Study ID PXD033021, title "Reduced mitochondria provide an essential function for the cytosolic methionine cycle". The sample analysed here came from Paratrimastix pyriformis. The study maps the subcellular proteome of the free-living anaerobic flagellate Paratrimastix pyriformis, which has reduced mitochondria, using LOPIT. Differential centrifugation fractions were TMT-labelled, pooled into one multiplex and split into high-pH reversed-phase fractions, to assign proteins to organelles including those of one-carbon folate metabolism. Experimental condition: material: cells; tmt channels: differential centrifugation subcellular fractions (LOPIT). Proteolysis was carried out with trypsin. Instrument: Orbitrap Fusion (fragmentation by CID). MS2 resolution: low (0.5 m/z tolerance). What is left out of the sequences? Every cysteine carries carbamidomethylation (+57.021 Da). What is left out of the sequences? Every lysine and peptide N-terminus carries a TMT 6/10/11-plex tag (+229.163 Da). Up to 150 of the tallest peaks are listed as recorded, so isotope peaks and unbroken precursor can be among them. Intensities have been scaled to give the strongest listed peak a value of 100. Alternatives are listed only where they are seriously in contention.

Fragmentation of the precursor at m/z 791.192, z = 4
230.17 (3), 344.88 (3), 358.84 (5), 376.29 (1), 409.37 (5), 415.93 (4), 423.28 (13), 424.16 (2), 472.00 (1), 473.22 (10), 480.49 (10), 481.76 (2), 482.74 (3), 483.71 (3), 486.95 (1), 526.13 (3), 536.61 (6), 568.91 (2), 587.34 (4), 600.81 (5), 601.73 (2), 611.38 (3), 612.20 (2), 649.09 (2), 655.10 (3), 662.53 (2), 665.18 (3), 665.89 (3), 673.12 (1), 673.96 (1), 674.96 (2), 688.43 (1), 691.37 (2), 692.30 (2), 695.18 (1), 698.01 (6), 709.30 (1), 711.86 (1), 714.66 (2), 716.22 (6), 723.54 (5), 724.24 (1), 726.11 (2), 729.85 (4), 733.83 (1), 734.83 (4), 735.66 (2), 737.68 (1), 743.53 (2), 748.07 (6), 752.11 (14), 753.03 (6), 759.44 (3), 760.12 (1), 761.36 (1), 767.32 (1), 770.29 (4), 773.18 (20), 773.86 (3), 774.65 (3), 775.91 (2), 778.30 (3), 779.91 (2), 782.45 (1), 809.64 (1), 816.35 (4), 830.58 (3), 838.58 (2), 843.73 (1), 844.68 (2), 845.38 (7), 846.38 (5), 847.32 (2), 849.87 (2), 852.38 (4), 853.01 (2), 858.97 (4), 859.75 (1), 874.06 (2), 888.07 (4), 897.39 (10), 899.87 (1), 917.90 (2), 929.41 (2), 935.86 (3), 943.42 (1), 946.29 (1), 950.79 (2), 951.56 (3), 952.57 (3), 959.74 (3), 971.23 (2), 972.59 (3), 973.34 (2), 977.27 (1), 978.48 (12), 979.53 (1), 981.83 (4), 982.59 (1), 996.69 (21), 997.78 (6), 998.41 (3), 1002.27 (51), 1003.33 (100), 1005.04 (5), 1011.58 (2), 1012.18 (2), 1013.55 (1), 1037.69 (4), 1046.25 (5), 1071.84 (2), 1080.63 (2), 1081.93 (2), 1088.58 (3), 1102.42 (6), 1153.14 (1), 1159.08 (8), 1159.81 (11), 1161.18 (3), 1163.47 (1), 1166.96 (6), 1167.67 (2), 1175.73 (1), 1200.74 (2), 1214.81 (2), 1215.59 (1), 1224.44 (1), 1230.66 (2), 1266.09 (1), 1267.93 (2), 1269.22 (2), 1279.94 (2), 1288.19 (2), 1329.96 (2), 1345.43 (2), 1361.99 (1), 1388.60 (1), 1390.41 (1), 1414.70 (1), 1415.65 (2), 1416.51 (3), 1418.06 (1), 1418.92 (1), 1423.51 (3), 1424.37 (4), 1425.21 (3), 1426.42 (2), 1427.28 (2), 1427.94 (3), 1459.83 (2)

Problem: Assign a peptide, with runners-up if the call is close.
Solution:
* KEEPEEEEEEKEEKPK, probability 99%

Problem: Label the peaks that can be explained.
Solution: [(473.22, "y2+"), (830.58, "y3+"), (480.49, "y4++"), (1088.58, "y5+"), (852.38, "y8++"), (1159.08, "y13++"), (773.18, "y13+++"), (587.34, "b1+"), (716.22, "b2+"), (845.38, "b3+"), (423.28, "b3++"), (729.85, "b8++"), (897.39, "b14+++")]

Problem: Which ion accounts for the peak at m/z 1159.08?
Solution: The peak at m/z 1159.08 is y13++: the last 13 residues (PEEEEEEKEEKPK), charge 2+.